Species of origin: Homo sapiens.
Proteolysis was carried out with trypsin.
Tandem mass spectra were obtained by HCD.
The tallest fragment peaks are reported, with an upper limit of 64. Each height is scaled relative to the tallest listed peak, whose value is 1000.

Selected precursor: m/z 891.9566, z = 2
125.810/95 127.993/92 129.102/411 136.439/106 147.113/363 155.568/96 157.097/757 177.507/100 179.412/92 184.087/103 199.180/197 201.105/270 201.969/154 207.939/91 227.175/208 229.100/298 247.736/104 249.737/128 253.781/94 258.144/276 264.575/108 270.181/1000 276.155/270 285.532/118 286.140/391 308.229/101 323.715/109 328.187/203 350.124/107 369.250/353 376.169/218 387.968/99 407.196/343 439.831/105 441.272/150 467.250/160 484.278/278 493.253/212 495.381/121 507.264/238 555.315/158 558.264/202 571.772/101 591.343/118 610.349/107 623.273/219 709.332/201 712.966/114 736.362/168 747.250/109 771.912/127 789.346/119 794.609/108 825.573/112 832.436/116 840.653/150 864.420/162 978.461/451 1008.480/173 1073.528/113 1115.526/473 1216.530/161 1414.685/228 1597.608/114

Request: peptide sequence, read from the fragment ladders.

At charge 2+, a precursor m/z of 891.9566 gives a neutral mass of 1781.899 Da.

We read the y series from the C-terminus, starting from water plus a proton (19.018):
y1 147.113: +128.095 = K
y2 276.155: +129.042 = E
y3 407.196: +131.041 = M
y5 623.273: +216.077 = perhaps D + T, or E + S (order unknown)
y6 736.362: +113.089 = L/I
y7 864.420: +128.058 = Q
y8 978.461: +114.041 = N
y9 1115.526: +137.065 = H
y ion 1414.685: +299.159 = perhaps L/I + W (order unknown)
MH+ exceeds the last y ion by 368.22, corresponding to a gap that this step does not resolve

Series: b; read from: N-terminus; start: a proton (1.007):
b ion 157.097: +156.090 = perhaps R, or G + V (order unknown)
b ion 270.181: +113.084 = L/I
b ion 369.250: +99.069 = V
b ion 484.278: +115.028 = D
b ion 555.315: +71.037 = A

Given the precursor mass, the b ion at 555.315 and the y ion at 1115.526 break bonds that are 113.07 apart: L/I

The steps fix <gap 156.090>LVDALHNQL<gap 216.077>MEK, where a mass stands for residues that they leave open. Each L may be isoleucine.

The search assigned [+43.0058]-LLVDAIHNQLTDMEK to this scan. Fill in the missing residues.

156.090: [+43.0058]-L, 156.090 by calculation
216.077: TD, 216.075 by calculation
Whole peptide: calculated 1781.898 Da, measured 1781.899.

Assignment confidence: 0.99
Fragment ions: 270.18 b2 | 157.10 b1 | 1115.53 y9 | 978.46 y8 | 129.10 a1 | 286.14 internal-VDA | 147.11 y1 | 369.25 b3 | 407.20 y3 | 484.28 b4 | 258.14 y2-H2O | 276.16 y2 | 1414.69 y12 | 623.27 y5 | 493.25 internal-IHNQ | 328.19 internal-LVD | 558.26 y9++ | 736.36 y6 | 864.42 y7 | 555.32 b5